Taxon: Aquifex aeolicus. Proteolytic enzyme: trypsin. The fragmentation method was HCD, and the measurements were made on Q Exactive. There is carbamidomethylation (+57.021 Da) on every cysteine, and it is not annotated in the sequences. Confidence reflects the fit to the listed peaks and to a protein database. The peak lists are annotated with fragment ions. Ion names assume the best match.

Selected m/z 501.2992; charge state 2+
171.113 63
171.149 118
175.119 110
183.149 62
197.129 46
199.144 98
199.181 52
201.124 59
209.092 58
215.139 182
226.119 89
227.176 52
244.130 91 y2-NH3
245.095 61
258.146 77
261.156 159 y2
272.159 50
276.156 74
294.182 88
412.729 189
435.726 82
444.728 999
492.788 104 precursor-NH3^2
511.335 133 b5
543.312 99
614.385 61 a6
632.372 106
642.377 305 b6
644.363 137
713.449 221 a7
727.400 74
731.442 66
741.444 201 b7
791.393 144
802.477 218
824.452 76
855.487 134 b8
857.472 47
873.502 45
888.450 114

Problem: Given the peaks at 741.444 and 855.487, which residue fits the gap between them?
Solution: Difference 114.043, in line with asparagine (N) (residue mass 114.043).

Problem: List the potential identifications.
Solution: RGLIAMVNK [almost certain, 99%]
Looks chimeric with: IPM[+15.9949]TPEGLK, charge 2, m/z 501.27; its peaks: y5 543.312, y6 644.363, y7 791.393, y8 888.450